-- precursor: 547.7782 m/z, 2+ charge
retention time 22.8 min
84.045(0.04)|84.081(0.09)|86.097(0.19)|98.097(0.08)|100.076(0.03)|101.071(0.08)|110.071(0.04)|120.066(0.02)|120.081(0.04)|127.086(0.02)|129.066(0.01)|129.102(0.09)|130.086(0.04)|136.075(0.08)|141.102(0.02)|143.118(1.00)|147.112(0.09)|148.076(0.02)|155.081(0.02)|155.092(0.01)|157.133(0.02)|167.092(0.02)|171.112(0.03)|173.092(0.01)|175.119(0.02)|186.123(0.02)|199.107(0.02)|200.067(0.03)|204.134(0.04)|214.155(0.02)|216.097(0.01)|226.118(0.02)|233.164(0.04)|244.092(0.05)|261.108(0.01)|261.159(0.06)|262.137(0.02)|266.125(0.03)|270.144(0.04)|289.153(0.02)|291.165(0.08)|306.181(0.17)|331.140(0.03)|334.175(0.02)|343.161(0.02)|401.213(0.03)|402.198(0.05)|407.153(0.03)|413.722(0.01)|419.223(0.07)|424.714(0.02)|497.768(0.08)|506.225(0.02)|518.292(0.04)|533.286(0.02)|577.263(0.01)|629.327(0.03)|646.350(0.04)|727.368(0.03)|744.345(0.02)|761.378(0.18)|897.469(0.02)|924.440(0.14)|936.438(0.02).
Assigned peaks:
- y1, 147.112
- y2, 204.134
- y3, 291.165
- y4, 419.223
- y5, 518.292
- y6, 646.350
- y7, 761.378
- y8, 924.440
- b1, 171.112
- b2, 334.175
- b4, 577.263
- y1-H2O, 129.102
- y1-NH3, 130.086
- y2-H2O, 186.123
- y4-H2O, 401.213
- y4-NH3, 402.198
- y6-NH3, 629.327
- y7-NH3, 744.345
- a1, 143.118
- a2, 306.181
- int. QS, 216.097
- int. DQ, 244.092
- int. DQV, 343.161
- int. YDQ, 407.153
- int. YDQV, 506.225
- imm Q-NH3, 84.045
- imm K-NH3, 84.081
- imm L/I, 86.097
- imm Q, 101.071
- imm Y, 136.075
Interpretation: [+57.0215]-IYDQVQSGK
Reliability: 0.85
Elemental formula: C47H75N13O17
Theoretical neutral mass: 1093.5404 Da
Mass error: +1.3 ppm
Intensity explained: 75%
Backbone bonds with an ion: 8 of 8
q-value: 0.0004
Measured neutral mass: 1093.542 Da

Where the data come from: The sample: material: liver. The digesting enzyme was trypsin. These are HCD spectra.